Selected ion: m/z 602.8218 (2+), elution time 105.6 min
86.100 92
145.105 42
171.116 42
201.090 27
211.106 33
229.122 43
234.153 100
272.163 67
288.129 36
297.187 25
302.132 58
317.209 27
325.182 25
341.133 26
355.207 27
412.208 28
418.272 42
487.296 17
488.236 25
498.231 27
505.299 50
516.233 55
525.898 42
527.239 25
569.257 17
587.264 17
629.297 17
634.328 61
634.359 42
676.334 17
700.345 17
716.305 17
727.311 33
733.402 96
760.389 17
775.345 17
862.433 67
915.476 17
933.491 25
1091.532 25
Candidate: IGTAEVESAISK (probable)
Formula: C51H89N13O20
Matched intensity: 27%
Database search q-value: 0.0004
Protein: Acetyl-coenzyme A synthetase (acsA, O25686)
Position in protein: 537-548
Precursor neutral mass: 1203.629 Da
Residues whose order the peaks leave open: I1-G2, A4-E5, V6-E7, A9-K12
Identified fragments: 171.116 -> b2, 272.163 -> b3, 325.182 -> b4-18, 418.272 -> y4, 487.296 -> y5-18, 505.299 -> y5, 700.345 -> b7, 733.402 -> y7, 915.476 -> y9-18, 933.491 -> y9

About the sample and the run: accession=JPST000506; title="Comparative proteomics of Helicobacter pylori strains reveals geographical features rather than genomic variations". The sample: organism: Helicobacter pylori. Proteins were cut into peptides with trypsin.